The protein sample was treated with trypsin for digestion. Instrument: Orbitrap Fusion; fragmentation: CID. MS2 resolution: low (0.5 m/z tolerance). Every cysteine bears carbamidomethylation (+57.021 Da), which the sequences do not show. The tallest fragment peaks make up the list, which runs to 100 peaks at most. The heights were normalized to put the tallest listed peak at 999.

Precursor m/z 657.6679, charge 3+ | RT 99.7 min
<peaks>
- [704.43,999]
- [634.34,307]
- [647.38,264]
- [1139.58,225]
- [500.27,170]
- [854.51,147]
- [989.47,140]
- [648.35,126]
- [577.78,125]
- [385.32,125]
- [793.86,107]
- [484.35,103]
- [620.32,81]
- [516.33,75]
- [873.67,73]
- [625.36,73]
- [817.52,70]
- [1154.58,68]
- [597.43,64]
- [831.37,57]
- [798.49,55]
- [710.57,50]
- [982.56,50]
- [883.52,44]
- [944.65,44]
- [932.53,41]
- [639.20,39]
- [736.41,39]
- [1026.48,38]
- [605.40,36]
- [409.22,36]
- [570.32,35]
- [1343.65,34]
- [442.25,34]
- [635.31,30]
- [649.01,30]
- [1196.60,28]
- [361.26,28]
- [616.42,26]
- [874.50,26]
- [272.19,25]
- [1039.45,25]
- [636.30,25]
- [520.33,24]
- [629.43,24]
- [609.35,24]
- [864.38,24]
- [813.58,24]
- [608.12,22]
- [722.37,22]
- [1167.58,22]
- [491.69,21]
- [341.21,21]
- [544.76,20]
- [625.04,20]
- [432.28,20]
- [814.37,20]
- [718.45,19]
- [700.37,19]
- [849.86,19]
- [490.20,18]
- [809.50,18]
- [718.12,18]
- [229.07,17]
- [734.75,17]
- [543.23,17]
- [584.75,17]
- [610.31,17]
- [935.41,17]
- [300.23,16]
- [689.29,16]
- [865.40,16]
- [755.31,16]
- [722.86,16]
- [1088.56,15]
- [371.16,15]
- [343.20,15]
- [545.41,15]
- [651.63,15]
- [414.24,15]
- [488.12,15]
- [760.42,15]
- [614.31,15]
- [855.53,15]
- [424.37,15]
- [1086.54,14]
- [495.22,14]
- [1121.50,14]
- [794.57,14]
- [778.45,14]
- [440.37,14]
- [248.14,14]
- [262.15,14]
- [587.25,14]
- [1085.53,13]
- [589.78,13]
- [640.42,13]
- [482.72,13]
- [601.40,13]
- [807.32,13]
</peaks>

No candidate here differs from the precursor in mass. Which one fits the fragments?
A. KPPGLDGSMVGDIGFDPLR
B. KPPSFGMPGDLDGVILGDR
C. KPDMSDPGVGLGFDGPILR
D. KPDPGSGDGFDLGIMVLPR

KPPGLDGSMVGDIGFDPLR, candidate A. Matched b and y ion counts: 25 for A, 2 for B, 10 for C and 10 for D.

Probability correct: 0.99
Peaks accounted for: 385.32 = y3; 442.25 = b9^2+; 500.27 = y4; 520.33 = b11^2+; 544.76 = y10^2+; 577.78 = b12^2+; 625.36 = b13-H2O^2+; 629.43 = y5-H2O; 634.34 = b13^2+; 647.38 = y5; 704.43 = y6; 736.41 = b15^2+; 793.86 = b16^2+; 817.52 = y7; 873.67 = y17^2+; 883.52 = b9; 932.53 = y8; 982.56 = b10; 989.47 = y9; 1039.45 = b11; 1154.58 = b12